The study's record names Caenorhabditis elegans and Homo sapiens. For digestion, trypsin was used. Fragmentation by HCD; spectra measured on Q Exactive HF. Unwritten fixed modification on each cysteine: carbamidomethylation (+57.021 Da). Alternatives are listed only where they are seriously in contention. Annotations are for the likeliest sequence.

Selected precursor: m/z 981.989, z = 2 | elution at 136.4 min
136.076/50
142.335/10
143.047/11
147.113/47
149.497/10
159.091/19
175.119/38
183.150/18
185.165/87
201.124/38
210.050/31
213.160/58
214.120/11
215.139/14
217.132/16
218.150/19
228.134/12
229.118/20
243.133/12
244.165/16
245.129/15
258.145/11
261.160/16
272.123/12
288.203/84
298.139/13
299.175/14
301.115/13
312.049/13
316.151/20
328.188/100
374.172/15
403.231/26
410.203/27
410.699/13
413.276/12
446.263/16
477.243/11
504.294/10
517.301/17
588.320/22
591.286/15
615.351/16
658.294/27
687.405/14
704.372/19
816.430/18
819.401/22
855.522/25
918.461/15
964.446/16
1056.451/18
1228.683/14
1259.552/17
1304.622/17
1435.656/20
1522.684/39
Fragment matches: y1 at 147.113, a2 at 185.165, y2-NH3 at 201.124, b2 at 213.160, y2 at 218.150, DIS-H2O internal at 298.139, DIS internal at 316.151, b3 at 328.188, y4 at 446.263, y5 at 517.301, y7 at 687.405, b12-NH3 at 1259.552, y13 at 1304.622, y14 at 1435.656
Best hit: LVDISMDTNSAEVAADLAK (very strong, 99%)
Matched intensity: 36% | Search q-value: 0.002 | Protein: Microtubule-associated protein futsch (maph-1.2, A9UJN7) | Observed mass: 1961.963 Da